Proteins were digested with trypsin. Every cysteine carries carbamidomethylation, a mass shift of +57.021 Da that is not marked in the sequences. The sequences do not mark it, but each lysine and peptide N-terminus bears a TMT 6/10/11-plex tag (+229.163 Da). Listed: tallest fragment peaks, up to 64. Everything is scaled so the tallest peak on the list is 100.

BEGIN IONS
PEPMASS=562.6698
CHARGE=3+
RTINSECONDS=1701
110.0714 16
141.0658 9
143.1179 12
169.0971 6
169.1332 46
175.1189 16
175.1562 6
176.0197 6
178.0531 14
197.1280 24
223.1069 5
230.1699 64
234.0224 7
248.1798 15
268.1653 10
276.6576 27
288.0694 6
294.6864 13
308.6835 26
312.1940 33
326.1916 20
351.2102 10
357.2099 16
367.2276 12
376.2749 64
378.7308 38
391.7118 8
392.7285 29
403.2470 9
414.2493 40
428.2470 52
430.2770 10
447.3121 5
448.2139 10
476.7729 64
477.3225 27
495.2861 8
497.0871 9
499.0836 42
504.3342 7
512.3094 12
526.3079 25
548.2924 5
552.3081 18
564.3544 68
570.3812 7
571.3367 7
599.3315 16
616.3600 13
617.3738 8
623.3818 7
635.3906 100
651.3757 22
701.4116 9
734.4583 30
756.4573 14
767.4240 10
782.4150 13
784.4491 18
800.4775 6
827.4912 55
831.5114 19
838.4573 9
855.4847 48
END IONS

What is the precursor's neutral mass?
1684.988 Da, calculated as (m/z − 1.00728) × 3.

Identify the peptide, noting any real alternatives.
RTEPAAPVASTK, firm

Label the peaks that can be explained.
635.39	y4
564.35	y3
230.17	whole tag
376.27	y1
476.77	b7^2
827.49	a6
428.25	b6^2
855.48	b6
169.13	internal-PV-CO
734.46	y5
392.73	b5^2
477.32	y2
308.68	b3^2
526.31	b8^2
197.13	internal-PV
831.51	y6
784.45	b5
357.21	b4^2
599.33	b3-NH3
756.46	a5
616.36	b3
767.42	b5-NH3
268.17	internal-APV
838.46	b6-NH3
169.10	internal-PA

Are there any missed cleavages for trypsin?
1 in total, after R1.

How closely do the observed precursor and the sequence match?
The calculated value is m/z 562.6699, and the resulting error is -0.1 ppm.

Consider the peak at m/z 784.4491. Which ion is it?
Assignment for m/z 784.4491: b5, i.e. the first 5 residues (RTEPA), charge 1+.